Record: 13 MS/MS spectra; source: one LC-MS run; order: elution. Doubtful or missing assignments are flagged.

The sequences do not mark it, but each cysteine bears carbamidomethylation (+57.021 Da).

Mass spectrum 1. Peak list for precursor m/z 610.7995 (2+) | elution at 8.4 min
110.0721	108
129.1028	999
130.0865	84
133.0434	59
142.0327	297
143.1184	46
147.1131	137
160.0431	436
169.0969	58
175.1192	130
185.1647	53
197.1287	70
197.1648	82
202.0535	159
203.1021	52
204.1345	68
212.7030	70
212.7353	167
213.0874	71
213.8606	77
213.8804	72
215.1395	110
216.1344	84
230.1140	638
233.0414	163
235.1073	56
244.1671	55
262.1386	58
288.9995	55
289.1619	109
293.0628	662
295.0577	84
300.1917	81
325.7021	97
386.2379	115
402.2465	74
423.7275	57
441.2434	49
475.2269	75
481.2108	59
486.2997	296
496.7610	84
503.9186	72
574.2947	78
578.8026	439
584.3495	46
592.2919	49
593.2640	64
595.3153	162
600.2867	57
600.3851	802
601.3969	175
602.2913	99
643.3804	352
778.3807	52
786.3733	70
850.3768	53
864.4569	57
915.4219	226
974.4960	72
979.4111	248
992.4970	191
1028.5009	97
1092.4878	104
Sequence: KIEEM(ox)VGENR
ID confidence: good
Also possible: n/a
Modifications: oxidation on M5
Backbone bonds with an ion: 6 of 9
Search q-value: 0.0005
Marked peaks:
578.8026: p-CH4SO^2
979.4111: y8
915.4219: b8-NH3
175.1192: y1
289.1619: y2
602.2913: p-NH3^2
1028.5009: y9-CH4SO
574.2947: y5
475.2269: y4
786.3733: b7-NH3
481.2108: y8-H2O^2
850.3768: y7

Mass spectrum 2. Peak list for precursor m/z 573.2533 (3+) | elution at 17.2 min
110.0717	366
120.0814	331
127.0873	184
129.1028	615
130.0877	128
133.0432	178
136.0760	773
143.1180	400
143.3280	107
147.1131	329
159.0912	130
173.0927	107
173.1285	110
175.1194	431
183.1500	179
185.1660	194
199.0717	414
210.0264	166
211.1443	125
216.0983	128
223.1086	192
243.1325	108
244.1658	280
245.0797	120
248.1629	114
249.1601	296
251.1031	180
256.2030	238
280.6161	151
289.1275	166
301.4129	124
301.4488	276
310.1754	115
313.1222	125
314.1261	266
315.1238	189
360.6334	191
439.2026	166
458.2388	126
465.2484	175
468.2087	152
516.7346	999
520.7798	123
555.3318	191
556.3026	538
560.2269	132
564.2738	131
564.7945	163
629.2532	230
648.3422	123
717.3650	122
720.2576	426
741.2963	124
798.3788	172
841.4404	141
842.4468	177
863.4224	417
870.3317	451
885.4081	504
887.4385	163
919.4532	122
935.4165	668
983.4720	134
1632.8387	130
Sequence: RCENCISGYYGNPK
ID confidence: good
Also possible: n/a
Modifications: only the fixed ones
Backbone bonds with an ion: 6 of 13
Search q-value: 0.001
Marked peaks:
136.0760: Y immonium
129.1028: y1-H2O
885.4081: y8
720.2576: b5
147.1131: y1
244.1658: y2
360.6334: b5^2
133.0432: C(cam) immonium
798.3788: y7
280.6161: b4^2
560.2269: b4
130.0877: y1-NH3

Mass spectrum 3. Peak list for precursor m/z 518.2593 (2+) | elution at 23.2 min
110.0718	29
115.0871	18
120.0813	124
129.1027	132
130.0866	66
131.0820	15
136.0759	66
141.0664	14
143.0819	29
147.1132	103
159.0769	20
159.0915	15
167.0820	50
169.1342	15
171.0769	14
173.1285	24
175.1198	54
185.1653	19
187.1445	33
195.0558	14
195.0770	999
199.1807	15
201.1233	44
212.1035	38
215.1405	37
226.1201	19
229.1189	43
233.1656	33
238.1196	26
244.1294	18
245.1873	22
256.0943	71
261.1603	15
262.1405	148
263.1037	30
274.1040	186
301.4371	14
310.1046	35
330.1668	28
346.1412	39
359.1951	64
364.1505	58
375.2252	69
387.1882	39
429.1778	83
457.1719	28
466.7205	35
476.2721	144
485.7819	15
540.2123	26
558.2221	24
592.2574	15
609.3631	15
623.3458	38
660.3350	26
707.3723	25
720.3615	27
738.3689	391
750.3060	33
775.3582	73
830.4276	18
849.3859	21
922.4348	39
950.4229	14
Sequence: IFDEVEQR
ID confidence: fair
Also possible: ITDKADMNK [speculative]
More than one peptide fits the precursor and some of the fragments.
Marked peaks (first sequence):
120.0813: F immonium
775.3582: y6
175.1198: y1
922.4348: y7
233.1656: a2
660.3350: y5
261.1603: b2

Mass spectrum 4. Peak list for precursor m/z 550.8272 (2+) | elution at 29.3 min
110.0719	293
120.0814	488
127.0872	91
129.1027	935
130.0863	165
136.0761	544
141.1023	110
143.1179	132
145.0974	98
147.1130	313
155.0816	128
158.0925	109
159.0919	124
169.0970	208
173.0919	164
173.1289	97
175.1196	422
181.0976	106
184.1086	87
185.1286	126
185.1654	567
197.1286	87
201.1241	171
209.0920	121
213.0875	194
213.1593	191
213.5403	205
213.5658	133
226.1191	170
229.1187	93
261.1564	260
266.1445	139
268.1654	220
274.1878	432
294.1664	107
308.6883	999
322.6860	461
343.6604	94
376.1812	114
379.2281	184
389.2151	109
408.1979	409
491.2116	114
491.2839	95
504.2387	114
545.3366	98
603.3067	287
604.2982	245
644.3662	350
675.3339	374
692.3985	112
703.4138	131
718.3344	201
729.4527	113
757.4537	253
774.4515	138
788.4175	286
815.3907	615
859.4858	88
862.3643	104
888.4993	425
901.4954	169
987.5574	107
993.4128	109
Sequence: LVNAWEKIK
ID confidence: good
Also possible: n/a
Modifications: none
Backbone bonds with an ion: 5 of 8
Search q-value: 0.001
Marked peaks:
129.1027: y1-H2O
185.1654: a2
888.4993: y7
147.1130: y1
213.1593: b2
130.0863: y1-NH3
774.4515: y6
703.4138: y5
159.0919: W immonium
987.5574: y8

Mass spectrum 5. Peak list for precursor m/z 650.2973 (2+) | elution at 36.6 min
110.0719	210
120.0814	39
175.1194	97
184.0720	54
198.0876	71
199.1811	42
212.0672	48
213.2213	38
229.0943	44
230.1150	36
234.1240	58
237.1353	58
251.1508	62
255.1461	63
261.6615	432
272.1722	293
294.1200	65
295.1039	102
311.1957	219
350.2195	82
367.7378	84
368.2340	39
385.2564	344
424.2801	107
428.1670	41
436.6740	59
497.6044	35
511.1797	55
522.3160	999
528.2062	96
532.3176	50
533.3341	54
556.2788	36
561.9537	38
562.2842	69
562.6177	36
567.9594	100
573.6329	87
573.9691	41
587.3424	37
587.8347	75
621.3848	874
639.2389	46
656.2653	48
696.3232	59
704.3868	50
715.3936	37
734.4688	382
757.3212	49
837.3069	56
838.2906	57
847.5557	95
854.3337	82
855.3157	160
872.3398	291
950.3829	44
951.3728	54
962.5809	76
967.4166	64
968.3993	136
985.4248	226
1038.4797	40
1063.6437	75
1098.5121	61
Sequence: NFNEVAFDESK
ID confidence: tentative
Also possible: n/a
Marked peaks:
696.3232: y6
234.1240: a2
1038.4797: y9
120.0814: F immonium

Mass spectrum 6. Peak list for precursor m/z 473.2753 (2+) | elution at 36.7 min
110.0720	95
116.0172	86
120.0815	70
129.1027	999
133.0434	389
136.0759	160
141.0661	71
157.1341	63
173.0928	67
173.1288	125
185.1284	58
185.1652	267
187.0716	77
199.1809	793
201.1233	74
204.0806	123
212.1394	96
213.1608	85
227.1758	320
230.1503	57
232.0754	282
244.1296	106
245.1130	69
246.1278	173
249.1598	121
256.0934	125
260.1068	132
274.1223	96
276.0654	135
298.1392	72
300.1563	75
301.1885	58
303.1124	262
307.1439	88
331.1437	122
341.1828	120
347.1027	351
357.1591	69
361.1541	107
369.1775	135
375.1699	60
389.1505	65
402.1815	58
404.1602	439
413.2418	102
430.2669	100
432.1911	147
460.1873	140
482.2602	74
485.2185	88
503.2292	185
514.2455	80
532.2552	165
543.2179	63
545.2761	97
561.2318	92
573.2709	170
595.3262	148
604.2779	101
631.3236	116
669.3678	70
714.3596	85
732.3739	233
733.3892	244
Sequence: LVLEAICK
ID confidence: good
Also possible: n/a
Modifications: only the fixed ones
Backbone bonds with an ion: 2 of 7
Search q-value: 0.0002
Marked peaks:
129.1027: y1-H2O
133.0434: C(cam) immonium
185.1652: a2
733.3892: y6
307.1439: y2
213.1608: b2

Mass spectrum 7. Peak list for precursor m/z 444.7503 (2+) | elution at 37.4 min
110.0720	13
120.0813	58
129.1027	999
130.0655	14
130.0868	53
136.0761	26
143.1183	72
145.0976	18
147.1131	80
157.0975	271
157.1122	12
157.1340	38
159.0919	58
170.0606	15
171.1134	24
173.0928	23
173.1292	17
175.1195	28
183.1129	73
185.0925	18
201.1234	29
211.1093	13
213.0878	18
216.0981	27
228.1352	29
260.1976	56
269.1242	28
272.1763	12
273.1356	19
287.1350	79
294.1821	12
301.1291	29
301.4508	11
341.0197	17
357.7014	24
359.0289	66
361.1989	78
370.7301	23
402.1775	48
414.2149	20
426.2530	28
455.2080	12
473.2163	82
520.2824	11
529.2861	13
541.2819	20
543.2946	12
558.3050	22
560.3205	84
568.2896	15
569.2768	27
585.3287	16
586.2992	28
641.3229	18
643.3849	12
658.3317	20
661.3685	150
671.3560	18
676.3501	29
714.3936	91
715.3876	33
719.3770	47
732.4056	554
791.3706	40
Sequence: GVATNWLK
ID confidence: good
Also possible: n/a
Modifications: none
Backbone bonds with an ion: 5 of 7
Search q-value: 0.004
Marked peaks:
129.1027: a2
732.4056: y6
157.0975: b2
661.3685: y5
714.3936: y6-H2O
560.3205: y4
473.2163: internal ATNW
147.1131: y1
287.1350: internal ATN
143.1183: internal VA-CO
159.0919: W immonium
260.1976: y2
130.0868: y1-NH3
402.1775: internal TNW
228.1352: b3
301.1291: internal NW
269.1242: internal ATN-H2O
216.0981: internal TN
357.7014: y6-H2O^2
171.1134: internal VA
173.0928: internal AT
414.2149: internal NWL
273.1356: internal NW-CO
145.0976: internal AT-CO
543.2946: y4-NH3

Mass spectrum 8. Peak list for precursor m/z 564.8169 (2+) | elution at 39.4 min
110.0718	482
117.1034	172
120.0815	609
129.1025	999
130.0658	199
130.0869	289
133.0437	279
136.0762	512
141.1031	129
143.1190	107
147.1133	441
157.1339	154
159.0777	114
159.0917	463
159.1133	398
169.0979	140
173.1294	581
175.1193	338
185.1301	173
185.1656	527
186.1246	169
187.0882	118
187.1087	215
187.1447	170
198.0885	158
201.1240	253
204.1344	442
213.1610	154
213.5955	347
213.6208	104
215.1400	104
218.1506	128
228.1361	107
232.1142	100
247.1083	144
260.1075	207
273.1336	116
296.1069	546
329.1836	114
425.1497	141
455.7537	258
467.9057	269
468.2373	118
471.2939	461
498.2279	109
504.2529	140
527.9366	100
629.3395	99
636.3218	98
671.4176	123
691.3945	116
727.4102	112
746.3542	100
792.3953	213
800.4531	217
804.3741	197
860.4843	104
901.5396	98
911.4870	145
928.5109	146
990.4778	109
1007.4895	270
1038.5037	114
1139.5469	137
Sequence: SIQESLPNLK
ID confidence: firm
Also possible: n/a
Modifications: none
Backbone bonds with an ion: 4 of 9
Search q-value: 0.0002
Marked peaks:
129.1025: y1-H2O
173.1294: a2
471.2939: y4
147.1133: y1
130.0869: y1-NH3
455.7537: y8-H2O^2
201.1240: b2
800.4531: y7
928.5109: y8
911.4870: y8-NH3
329.1836: b3

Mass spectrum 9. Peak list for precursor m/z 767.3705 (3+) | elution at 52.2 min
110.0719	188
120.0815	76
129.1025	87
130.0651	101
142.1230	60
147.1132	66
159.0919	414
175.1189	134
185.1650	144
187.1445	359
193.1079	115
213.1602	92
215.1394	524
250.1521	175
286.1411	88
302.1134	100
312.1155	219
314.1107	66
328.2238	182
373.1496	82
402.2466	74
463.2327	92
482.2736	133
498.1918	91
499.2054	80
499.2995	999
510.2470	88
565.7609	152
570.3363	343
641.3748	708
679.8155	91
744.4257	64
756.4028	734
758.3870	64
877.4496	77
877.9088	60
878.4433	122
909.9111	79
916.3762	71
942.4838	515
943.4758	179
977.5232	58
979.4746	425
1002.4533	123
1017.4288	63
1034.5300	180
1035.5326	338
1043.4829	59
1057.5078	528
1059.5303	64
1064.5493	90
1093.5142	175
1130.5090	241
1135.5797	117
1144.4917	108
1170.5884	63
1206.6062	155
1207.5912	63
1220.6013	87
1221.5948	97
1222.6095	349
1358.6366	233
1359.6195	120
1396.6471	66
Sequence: ITDVTHSTM(ox)QLDWDAAPGAVR
ID confidence: firm
Also possible: n/a
Modifications: oxidation on M9
Backbone bonds with an ion: 11 of 20
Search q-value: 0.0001
Marked peaks:
499.2995: y5
756.4028: y8
641.3748: y7
1057.5078: y10
215.1394: b2
942.4838: y9
159.0919: W immonium
187.1445: a2
570.3363: y6
1130.5090: b10
1358.6366: b12
110.0719: H immonium
250.1521: y5^2
565.7609: b10^2
175.1189: y1
482.2736: y5-NH3
1002.4533: b9
302.1134: internal DW
463.2327: y9-NH3^2
679.8155: b12^2
373.1496: internal WDA
402.2466: y4
1170.5884: y11
1043.4829: y19^2

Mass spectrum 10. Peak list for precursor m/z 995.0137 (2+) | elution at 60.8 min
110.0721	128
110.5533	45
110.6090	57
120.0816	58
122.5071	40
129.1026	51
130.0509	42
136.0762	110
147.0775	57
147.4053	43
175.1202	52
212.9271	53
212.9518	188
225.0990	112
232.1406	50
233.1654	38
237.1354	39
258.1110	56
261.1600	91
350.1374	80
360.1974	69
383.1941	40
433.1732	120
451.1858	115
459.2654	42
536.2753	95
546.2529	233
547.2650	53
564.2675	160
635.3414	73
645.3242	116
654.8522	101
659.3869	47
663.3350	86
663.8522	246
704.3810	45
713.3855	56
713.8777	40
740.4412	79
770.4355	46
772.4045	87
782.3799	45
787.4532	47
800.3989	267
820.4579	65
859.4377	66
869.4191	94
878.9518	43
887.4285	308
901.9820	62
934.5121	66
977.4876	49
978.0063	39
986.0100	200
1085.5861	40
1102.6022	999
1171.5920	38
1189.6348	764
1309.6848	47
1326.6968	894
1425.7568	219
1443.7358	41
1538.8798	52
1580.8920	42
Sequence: GEYTLVHSPAFQLSVQGR
ID confidence: firm
Also possible: n/a
Modifications: none
Backbone bonds with an ion: 15 of 17
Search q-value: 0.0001
Marked peaks:
1102.6022: y10
1326.6968: y12
1189.6348: y11
887.4285: b8
800.3989: b7
663.8522: y12^2
546.2529: b5-H2O
1425.7568: y13
986.0100: p-H2O^2
564.2675: b5
110.0721: H immonium
433.1732: b4-H2O
645.3242: b6-H2O
451.1858: b4
225.0990: internal HS
136.0762: Y immonium
654.8522: y12-H2O^2
536.2753: a5
869.4191: b8-H2O
772.4045: a7
663.3350: b6
350.1374: b3
635.3414: a6
360.1974: y3
934.5121: y8
859.4377: a8
820.4579: y15^2
901.9820: y16^2
120.0816: F immonium
713.3855: y13^2
175.1202: y1
232.1406: y2
1309.6848: y12-NH3
787.4532: y7
659.3869: y6
704.3810: y13-H2O^2
782.3799: b7-H2O
459.2654: y4
1443.7358: b13
1085.5861: y10-NH3
237.1354: internal VH

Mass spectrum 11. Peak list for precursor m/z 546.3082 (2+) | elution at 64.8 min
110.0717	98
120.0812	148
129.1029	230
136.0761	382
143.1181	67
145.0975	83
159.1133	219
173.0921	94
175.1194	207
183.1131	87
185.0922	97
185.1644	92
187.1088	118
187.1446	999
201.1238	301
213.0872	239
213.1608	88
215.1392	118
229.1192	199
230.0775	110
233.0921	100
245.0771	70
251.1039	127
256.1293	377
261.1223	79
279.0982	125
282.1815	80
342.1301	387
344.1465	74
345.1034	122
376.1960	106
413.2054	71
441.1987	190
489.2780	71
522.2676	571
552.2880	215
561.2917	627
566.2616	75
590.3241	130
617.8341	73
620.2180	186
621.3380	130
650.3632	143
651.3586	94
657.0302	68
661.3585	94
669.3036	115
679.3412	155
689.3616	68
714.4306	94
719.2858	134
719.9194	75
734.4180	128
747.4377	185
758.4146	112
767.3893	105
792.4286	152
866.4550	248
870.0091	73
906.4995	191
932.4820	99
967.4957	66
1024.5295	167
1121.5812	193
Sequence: LSVIIDEFR
ID confidence: good
Also possible: n/a
Modifications: none
Backbone bonds with an ion: 5 of 8
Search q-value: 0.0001
Marked peaks:
201.1238: b2
175.1194: y1
679.3412: y5
792.4286: y6
120.0812: F immonium
183.1131: b2-H2O
282.1815: b3-H2O
566.2616: y4

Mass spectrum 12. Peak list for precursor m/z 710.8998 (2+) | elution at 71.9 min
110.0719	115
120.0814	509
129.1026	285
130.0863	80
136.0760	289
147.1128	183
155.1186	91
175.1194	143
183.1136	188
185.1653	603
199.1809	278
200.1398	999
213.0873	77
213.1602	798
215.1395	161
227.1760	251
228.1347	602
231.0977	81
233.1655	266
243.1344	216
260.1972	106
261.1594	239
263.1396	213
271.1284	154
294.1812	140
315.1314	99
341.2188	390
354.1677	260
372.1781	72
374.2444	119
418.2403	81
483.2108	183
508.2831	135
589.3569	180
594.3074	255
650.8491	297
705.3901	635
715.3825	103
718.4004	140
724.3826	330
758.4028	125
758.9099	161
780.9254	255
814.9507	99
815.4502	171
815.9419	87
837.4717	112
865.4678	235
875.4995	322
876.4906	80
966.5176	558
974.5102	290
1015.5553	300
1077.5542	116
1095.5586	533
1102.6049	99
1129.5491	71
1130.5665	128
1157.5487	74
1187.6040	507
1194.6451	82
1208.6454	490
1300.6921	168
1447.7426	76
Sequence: VLIETFESLELK
ID confidence: firm
Also possible: n/a
Modifications: none
Backbone bonds with an ion: 8 of 11
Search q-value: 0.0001
Marked peaks:
213.1602: b2
185.1653: a2
966.5176: y8
1095.5586: y9
120.0814: F immonium
1208.6454: y10
129.1026: y1-H2O
865.4678: y7
147.1128: y1
589.3569: y5
718.4004: y6
1077.5542: y9-H2O
260.1972: y2
130.0863: y1-NH3

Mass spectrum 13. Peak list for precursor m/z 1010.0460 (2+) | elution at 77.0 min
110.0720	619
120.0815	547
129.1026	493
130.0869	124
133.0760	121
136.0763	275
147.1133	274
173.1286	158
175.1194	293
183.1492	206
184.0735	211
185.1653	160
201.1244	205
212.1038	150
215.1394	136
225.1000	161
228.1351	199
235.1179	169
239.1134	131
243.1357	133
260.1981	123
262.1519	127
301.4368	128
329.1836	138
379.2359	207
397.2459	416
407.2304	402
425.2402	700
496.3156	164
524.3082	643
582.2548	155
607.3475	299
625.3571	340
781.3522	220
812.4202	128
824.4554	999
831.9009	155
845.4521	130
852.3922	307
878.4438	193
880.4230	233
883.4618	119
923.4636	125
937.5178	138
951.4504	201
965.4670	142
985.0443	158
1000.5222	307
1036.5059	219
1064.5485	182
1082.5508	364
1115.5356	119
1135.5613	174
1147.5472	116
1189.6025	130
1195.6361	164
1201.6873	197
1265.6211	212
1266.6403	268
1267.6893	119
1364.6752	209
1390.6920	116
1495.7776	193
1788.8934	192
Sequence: (pyro)-QLSIVTQAIAGAAHTLDDVI
ID confidence: good
Also possible: n/a
Modifications: cyclisation to pyroglutamate on the N-terminus
Backbone bonds with an ion: 7 of 19
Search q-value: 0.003
Marked peaks:
824.4554: b8
425.2402: b4
524.3082: b5
110.0720: H immonium
397.2459: a4
407.2304: b4-H2O
1082.5508: y11
625.3571: b6
607.3475: b6-H2O
1495.7776: y15
1064.5485: y11-H2O
1195.6361: y12
496.3156: a5
329.1836: internal VTQ
812.4202: y7
883.4618: y8

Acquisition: Sample species: Danio rerio. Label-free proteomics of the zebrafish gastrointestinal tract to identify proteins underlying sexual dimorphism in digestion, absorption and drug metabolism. Experimental condition: material: gastrointestinal tract. Digestion enzyme: trypsin. Fragment spectra were generated by HCD and measured on Q Exactive HF.